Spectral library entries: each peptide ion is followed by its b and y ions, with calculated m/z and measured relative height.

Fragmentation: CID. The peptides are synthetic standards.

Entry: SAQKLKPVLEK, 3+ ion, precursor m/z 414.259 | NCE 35
138.581:1 y2²⁺
147.113:10 y1
159.076:26 b2
195.123:1 y3²⁺
208.119:1 b4²⁺
244.658:1 y4²⁺
264.661:1 b5²⁺
276.155:5 y2
287.135:6 b3
293.184:100 y5²⁺
328.708:12 b6²⁺
357.231:6 y6²⁺
377.235:9 b7²⁺
389.239:20 y3
426.769:2 b8²⁺
477.821:20 y8²⁺
483.311:6 b9²⁺
488.308:14 y4
528.314:33 b5
541.850:83 y9²⁺
547.832:13 b10²⁺
577.369:15 y10²⁺
585.361:98 y5
656.409:17 b6
713.456:3 y6
753.462:1 b7
826.540:4 y7
852.530:1 b8
954.635:1 y8
965.614:1 b9

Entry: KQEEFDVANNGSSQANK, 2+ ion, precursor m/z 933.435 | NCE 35
332.193:7 y3
386.203:6 b3
403.194:1 y8²⁺
460.215:8 y9²⁺
460.251:8 y4
474.227:5 b8²⁺
495.734:2 y10²⁺
515.246:7 b4
531.249:2 b9²⁺
545.268:4 y11²⁺
547.283:10 y5
588.270:4 b10²⁺
602.781:1 y12²⁺
634.315:13 y6
660.297:4 b12²⁺
662.314:14 b5
676.315:1 y13²⁺
691.337:26 y7
740.837:6 y14²⁺
767.842:4 b14²⁺
777.341:66 b6
803.361:4 b15²⁺
805.358:36 y15²⁺
805.380:36 y8
860.382:19 b16²⁺
869.387:100 y16²⁺
876.410:58 b7
919.423:52 y9
947.447:11 b8
990.460:98 y10
1061.490:17 b9
1089.528:95 y11
1175.533:14 b10
1204.555:40 y12
1232.554:6 b11
1319.586:6 b12
1351.624:35 y13
1406.618:4 b13
1480.666:14 y14
1534.677:7 b14
1605.714:11 b15
1609.709:21 y15
1719.757:5 b16
1737.767:3 y16

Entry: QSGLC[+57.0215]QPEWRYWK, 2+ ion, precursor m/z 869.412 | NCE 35
273.119:1 b3
333.192:10 y2
386.203:13 b4
484.243:2 y6²⁺
496.255:13 y3
546.234:7 b5
596.799:2 y8²⁺
621.788:2 b10²⁺
652.357:30 y4
674.293:9 b6
676.814:7 y9²⁺
703.320:5 b11²⁺
733.356:9 y10²⁺
761.867:40 y11²⁺
771.345:3 b7
796.359:63 b12²⁺
805.383:46 y12²⁺
838.436:62 y5
900.388:5 b8
967.478:6 y6
1064.531:100 y7
1086.467:6 b9
1192.590:17 y8
1242.568:10 b10
1352.620:14 y9
1405.632:9 b11
1465.704:2 y10
1522.726:2 y11
1591.711:4 b12
1609.758:1 y12

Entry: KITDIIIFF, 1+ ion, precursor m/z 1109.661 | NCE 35
313.155:1 y2
343.234:1 b3
426.239:1 y3
458.261:6 b4
539.323:1 y4
571.345:11 b5
652.407:1 y5
684.429:34 b6
767.434:1 y6
797.513:94 b7
868.482:1 y7
944.582:100 b8
981.566:1 y8

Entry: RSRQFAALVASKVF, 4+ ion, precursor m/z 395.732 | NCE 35
122.574:1 b2²⁺
134.085:1 b3³⁺
166.086:33 y1
197.128:1 y3²⁺
240.644:2 y4²⁺
244.140:1 b2
249.473:1 b6³⁺
265.155:1 y2
273.152:1 b7³⁺
276.163:17 y5²⁺
325.697:10 y6²⁺
338.188:1 b5²⁺
343.870:17 b9³⁺
367.549:19 b10³⁺
373.706:6 b6²⁺
382.239:2 y7²⁺
396.560:1 b11³⁺
409.225:18 b7²⁺
439.258:1 b12³⁺
446.263:1 y12³⁺
453.276:1 y9²⁺
465.767:100 b8²⁺
472.281:4 b13³⁺
475.273:1 y13³⁺
480.282:16 y4
515.301:53 b9²⁺
528.300:1 b4
550.820:2 b10²⁺
551.319:39 y5
594.336:1 b11²⁺
650.387:2 y6
658.383:1 b12²⁺
675.369:1 b5
712.406:1 y13²⁺
746.406:1 b6
834.508:1 y8

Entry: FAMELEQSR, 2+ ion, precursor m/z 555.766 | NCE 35
175.119:5 y1
219.113:31 b2
260.130:1 y4²⁺
262.151:19 y2
316.672:1 y5²⁺
350.153:14 b3
381.193:1 y6²⁺
390.210:38 y3
446.713:100 y7²⁺
479.196:34 b4
482.232:5 y8²⁺
519.252:97 y4
592.280:32 b5
632.336:86 y5
721.323:19 b6
761.379:81 y6
849.381:14 b7
892.419:92 y7
936.413:7 b8
963.456:10 y8

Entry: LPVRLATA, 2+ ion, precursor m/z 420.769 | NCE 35
191.103:19 y2
211.144:8 b2
233.660:1 b4²⁺
262.140:1 y3
290.202:1 b5²⁺
310.213:3 b3
315.700:1 y6²⁺
325.721:6 b6²⁺
364.227:100 y7²⁺
375.224:4 y4
376.245:30 b7²⁺
466.314:3 b4
531.325:8 y5
579.398:3 b5
630.393:23 y6
650.435:39 b6
727.446:19 y7
751.482:6 b7

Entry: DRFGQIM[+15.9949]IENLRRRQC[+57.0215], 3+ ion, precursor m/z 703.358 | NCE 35
210.106:1 b3²⁺
272.135:4 b2
302.646:1 b5²⁺
307.107:2 y2
310.158:2 y4²⁺
359.188:4 b6²⁺
388.209:1 y5²⁺
419.204:2 b3
432.705:1 b7²⁺
444.751:4 y6²⁺
463.208:6 y3
476.225:2 b4
489.247:2 b8²⁺
501.772:15 y7²⁺
553.769:4 b9²⁺
566.294:9 y8²⁺
604.284:5 b5
610.790:5 b10²⁺
619.309:6 y4
622.836:100 y9²⁺
667.332:80 b11²⁺
696.353:1 y10²⁺
717.368:2 b6
745.383:4 b12²⁺
752.895:3 y11²⁺
775.410:4 y5
816.925:3 y12²⁺
823.433:12 b13²⁺
845.435:6 y13²⁺
864.403:4 b7
888.494:8 y6
901.484:6 b14²⁺
918.970:8 y14²⁺
965.513:10 b15²⁺
977.487:1 b8
1002.537:2 y7
1106.530:7 b9
1131.580:1 y8
1220.573:1 b10
1244.664:1 y9
1333.657:1 b11
1489.758:1 b12

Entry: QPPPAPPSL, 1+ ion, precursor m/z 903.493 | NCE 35
316.187:4 y3
323.171:1 b3
413.239:100 y4
420.224:1 b4
484.277:1 y5
491.261:2 b5
581.329:1 y6
588.314:1 b6
678.382:88 y7
685.367:1 b7
772.399:1 b8
775.435:5 y8

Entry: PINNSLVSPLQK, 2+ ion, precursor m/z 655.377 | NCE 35
211.144:7 b2
275.171:3 y2
325.187:10 b3
388.255:2 y3
436.266:1 y8²⁺
439.230:9 b4
485.308:62 y4
493.287:1 y9²⁺
526.262:13 b5
550.309:2 y10²⁺
572.340:100 y5
606.851:3 y11²⁺
639.346:17 b6
671.409:57 y6
738.414:30 b7
784.493:33 y7
825.446:19 b8
871.525:22 y8
922.499:2 b9
985.568:19 y9
1035.583:5 b10
1099.611:60 y10
1163.642:7 b11
1212.695:2 y11

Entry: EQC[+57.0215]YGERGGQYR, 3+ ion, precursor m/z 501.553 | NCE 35
175.119:1 y1
233.624:1 y3²⁺
258.108:1 b2
262.135:1 y4²⁺
290.646:1 y5²⁺
338.182:1 y2
368.696:19 y6²⁺
433.217:8 y7²⁺
461.728:100 y8²⁺
462.187:43 b7²⁺
466.241:2 y3
519.209:1 b9²⁺
523.262:2 y4
543.260:51 y9²⁺
580.284:6 y5
581.202:2 b4
623.275:77 y10²⁺
687.304:1 y11²⁺
767.266:1 b6
922.449:1 y8

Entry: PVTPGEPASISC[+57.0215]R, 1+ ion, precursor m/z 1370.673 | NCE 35
452.250:3 b5
535.266:2 y4
581.293:2 b6
622.298:5 y5
693.335:1 y6
749.383:3 b8
790.388:100 y7
836.415:2 b9
919.430:4 y8
949.499:2 b10
976.452:2 y9
1073.504:29 y10
1174.552:5 y11
1196.562:5 b12
1273.620:2 y12

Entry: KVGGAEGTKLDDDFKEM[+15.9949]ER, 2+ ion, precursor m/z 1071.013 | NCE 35
304.162:1 y2
342.214:1 b4
413.251:2 b5
451.197:6 y3
471.274:4 b10²⁺
542.293:23 b6
580.240:6 y4
586.301:1 b12²⁺
599.315:3 b7
657.288:2 y10²⁺
700.362:12 b8
708.334:5 y5
717.349:1 b14²⁺
721.335:2 y11²⁺
800.370:4 y13²⁺
828.457:32 b9
845.918:3 b16²⁺
855.403:91 y6
864.891:2 y14²⁺
900.409:8 y15²⁺
919.435:2 b17²⁺
928.920:10 y16²⁺
941.541:24 b10
957.431:57 y17²⁺
970.430:89 y7
983.957:9 b18²⁺
1006.965:77 y18²⁺
1056.568:85 b11
1085.457:59 y8
1171.595:100 b12
1200.484:25 y9
1286.622:88 b13
1313.568:31 y10
1433.691:11 b14
1441.663:12 y11
1542.710:4 y12
1561.786:13 b15
1599.732:34 y13
1690.828:9 b16
1728.775:3 y14
1799.812:3 y15
1837.864:2 b17
1913.854:1 y17
1966.906:7 b18

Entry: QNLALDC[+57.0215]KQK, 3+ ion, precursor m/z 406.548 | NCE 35
138.089:1 y2²⁺
147.113:1 y1
243.109:2 b2
275.171:1 y2
282.152:89 y4²⁺
339.666:77 y5²⁺
356.193:3 b3
396.208:100 y6²⁺
403.266:1 y3
427.230:2 b4
431.726:99 y7²⁺
472.237:1 b8²⁺
488.268:45 y8²⁺
536.266:4 b9²⁺
545.290:10 y9²⁺
563.297:2 y4
655.341:8 b6
678.324:1 y5
791.408:1 y6
815.372:1 b7
943.467:1 b8
1071.525:1 b9